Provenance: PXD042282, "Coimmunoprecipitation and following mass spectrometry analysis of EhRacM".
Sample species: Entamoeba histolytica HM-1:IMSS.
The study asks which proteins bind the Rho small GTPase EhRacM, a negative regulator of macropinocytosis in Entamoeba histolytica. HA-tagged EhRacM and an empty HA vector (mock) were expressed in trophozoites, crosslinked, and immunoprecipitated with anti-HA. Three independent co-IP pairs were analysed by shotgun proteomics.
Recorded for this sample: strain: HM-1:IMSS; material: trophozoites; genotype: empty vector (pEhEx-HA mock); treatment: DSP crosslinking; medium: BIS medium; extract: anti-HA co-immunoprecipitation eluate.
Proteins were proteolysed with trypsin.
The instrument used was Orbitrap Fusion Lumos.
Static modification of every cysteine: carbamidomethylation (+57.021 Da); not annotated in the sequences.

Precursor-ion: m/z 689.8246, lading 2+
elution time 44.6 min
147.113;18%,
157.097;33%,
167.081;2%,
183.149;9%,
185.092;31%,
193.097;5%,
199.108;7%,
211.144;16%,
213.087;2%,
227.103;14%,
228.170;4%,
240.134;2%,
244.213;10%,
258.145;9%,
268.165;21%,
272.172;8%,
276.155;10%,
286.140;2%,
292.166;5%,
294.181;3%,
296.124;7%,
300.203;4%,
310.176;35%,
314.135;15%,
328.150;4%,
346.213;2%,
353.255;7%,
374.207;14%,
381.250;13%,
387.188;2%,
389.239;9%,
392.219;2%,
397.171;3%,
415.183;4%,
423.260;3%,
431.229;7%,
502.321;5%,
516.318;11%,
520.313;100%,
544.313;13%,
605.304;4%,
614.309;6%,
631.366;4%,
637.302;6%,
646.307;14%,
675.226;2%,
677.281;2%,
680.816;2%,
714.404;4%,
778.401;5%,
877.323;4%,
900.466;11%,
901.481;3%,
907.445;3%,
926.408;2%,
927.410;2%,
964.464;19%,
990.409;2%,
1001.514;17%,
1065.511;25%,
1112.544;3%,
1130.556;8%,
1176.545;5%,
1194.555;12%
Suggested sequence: SPETGEM(ox)ELLEK, probability 0.99
Mods: oxidation on M7 | Chemical formula: C57H95N13O24S | Cleavages seen: 11 of 11 | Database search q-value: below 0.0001 | Protein: Antigenic protein P1 (EHI_015380, P20302) | Taxon: Entamoeba histolytica | Neutral mass: 1377.635 Da | Stretches of unproven order: none
Identified fragments:
147.113 → y1
157.097 → a2
167.081 → b2-H2O
185.092 → b2
258.145 → y2-H2O
276.155 → y2
286.140 → a3
296.124 → b3-H2O
314.135 → b3
328.150 → internal PET
387.188 → a4
389.239 → y3
397.171 → b4-H2O
415.183 → b4
502.321 → y4
614.309 → y11-CH4SO++
631.366 → y5
637.302 → y11-H2O++
646.307 → y11++
680.816 → precursor-H2O++
714.404 → y6-CH4SO
778.401 → y6
877.323 → b8
900.466 → y8-CH4SO
907.445 → y7
926.408 → b9-CH4SO
927.410 → b9-CH4SO isotope
964.464 → y8
990.409 → b9
1001.514 → y9-CH4SO
1065.511 → y9
1130.556 → y10-CH4SO
1176.545 → y10-H2O
1194.555 → y10